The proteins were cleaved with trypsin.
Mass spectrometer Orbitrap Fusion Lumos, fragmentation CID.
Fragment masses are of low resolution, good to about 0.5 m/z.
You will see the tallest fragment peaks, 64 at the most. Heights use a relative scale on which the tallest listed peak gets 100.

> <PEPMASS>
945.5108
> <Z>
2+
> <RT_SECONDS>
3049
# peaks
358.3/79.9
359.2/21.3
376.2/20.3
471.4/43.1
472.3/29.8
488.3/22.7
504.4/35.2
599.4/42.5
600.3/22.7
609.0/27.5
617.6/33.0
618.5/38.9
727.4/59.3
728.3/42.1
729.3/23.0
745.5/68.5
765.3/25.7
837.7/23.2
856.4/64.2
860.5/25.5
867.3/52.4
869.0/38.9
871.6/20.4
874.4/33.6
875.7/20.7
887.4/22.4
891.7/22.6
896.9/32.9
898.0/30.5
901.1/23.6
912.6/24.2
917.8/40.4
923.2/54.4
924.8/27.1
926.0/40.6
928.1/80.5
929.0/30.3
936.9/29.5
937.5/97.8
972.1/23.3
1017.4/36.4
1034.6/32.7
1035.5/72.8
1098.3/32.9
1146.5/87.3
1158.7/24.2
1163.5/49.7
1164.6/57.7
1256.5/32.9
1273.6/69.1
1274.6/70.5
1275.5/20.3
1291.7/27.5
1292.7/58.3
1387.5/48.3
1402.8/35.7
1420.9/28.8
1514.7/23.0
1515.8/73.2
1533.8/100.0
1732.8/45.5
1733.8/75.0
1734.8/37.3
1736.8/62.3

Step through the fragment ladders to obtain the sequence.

A precursor at m/z 945.5108 with charge 2+ means a neutral mass of 1889.007 Da.

y series, read from the C-terminus, starting from water plus a proton (19.018):
y1 376.2: +357.2 = K(+229.16)
y2 504.4: +128.2 = Q
y4 745.5: +241.1 = a gap consistent with L/I + Q
y5 874.4: +128.9 = E
y6 1034.6: +160.2 = C(+57.02)
y7 1163.5: +128.9 = E
y8 1291.7: +128.2 = Q
Intact peptide (MH+) less the final y ion: 598.3 = an unread stretch

b-ion ladder, read starting at the N-terminus, from a single proton (1.007):
b1 358.3: +357.3 = Q with the terminal +229.16
b2 471.4: +113.1 = L/I
b3 599.4: +128.0 = Q
b4 727.4: +128.0 = Q
b5 856.4: +129.0 = E
b? 1273.6: +417.2 = an unread stretch
b? 1514.7: +241.1 = a gap consistent with L/I + Q
What is left from the last b ion to MH+ less water: 357.3 = K(+229.16)

Across the two ladders, b 1273.6 to the complement of y 745.5: 128.1 = Q
Across the two ladders, b 1273.6 to the complement of y 504.4: 113.0 = L/I

For the matched peptide, [TMT6plex]-QLQQEC[Carbamidomethyl]EQLQK[TMT6plex], the calculated mass is 1889.008 Da. Caveat: nothing in these steps tells L from I.

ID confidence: near certain
Identified fragments:
358.3 b1
376.2 y1
471.4 b2
504.4 y2
599.4 b3
727.4 b4
745.5 y4
856.4 b5
874.4 y5
1034.6 y6
1163.5 y7
1273.6 b8
1291.7 y8
1514.7 b10